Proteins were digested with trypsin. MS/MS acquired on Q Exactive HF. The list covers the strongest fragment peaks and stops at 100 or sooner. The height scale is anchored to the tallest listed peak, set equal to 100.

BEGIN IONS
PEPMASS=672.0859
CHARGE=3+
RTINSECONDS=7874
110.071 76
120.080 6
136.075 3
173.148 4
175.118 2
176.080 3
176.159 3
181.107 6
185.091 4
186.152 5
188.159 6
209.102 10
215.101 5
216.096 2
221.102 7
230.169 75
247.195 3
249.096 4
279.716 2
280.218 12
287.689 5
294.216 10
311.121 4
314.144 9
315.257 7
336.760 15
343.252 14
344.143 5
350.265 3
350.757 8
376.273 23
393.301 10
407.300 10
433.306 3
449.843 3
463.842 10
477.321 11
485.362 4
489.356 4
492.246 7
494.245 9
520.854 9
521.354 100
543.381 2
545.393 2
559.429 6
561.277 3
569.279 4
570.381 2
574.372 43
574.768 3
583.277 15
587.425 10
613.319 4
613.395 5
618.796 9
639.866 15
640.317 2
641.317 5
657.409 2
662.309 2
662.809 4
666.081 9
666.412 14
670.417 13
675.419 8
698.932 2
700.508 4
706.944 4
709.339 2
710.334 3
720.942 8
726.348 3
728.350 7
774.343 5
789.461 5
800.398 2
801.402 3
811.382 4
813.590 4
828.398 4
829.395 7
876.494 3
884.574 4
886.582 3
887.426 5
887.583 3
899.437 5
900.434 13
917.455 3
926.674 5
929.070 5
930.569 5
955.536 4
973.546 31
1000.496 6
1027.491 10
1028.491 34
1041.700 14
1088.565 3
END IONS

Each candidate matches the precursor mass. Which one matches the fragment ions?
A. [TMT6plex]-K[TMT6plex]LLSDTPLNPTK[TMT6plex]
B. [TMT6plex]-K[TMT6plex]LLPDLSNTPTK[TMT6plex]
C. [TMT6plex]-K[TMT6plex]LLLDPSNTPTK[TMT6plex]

Candidate C.

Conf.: 0.99
Peaks accounted for: 376.273 is y1 | 477.321 is y2 | 574.372 is y3 | 287.689 is y3(2+) | 675.419 is y4 | 789.461 is y5 | 876.494 is y6 | 973.546 is y7 | 1088.565 is y8 | 587.425 is b1 | 294.216 is b1(2+) | 700.508 is b2 | 350.757 is b2(2+) | 813.590 is b3 | 407.300 is b3(2+) | 926.674 is b4 | 463.842 is b4(2+) | 1041.700 is b5 | 521.354 is b5(2+) | 613.395 is b7(2+) | 670.417 is b8(2+) | 720.942 is b9(2+) | 657.409 is y4-18 | 955.536 is y7-18 | 559.429 is a1 | 666.081 is prec-18(3+) | 666.412 is prec-17(3+) | 230.169 is intact tag